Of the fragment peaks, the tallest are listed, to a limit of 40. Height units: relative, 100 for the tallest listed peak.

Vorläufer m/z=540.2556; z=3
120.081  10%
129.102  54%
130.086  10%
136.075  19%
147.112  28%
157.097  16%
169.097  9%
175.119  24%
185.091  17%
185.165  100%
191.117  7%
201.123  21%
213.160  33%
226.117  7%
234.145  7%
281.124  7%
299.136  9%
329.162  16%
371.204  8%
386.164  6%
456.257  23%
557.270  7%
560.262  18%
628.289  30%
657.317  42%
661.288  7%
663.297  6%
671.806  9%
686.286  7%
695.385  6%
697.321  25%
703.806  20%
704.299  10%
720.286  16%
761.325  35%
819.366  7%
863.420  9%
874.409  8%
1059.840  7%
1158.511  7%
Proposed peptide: LVSPNSM[+15.9949]IGM[+15.9949]GEHSK
Confidence in the match: 90%
Monoisotopic mass: 1617.7491 Da
Mass error: -2.5 ppm
Explained intensity: 53%
Backbone bonds with an ion: 8 of 14
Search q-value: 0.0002
Protein: Vesicle-fusing ATPase (PANT1444_LOCUS13043, A0A7S0EUD4)
Protein's organism: Phaeocystis antarctica
Order not shown by the fragments: L1-V2, S3-M7, G11-E12
Labelled peaks:
147.112 → y1+
234.145 → y2+
371.204 → y3+
557.270 → y5+
704.299 → y6+
761.325 → y7+
874.409 → y8+
703.806 → y13++
213.160 → b2+
129.102 → y1-H2O+
130.086 → y1-NH3+
686.286 → y6-H2O+
697.321 → y7-CH4SO+
671.806 → y13-CH4SO++
185.165 → a2+
281.124 → internal SPN-H2O
299.136 → internal SPN

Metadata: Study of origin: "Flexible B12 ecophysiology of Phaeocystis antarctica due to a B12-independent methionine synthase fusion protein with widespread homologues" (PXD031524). Sample species: Phaeocystis antarctica. The protease used was trypsin. Note that the instrument was Q Exactive.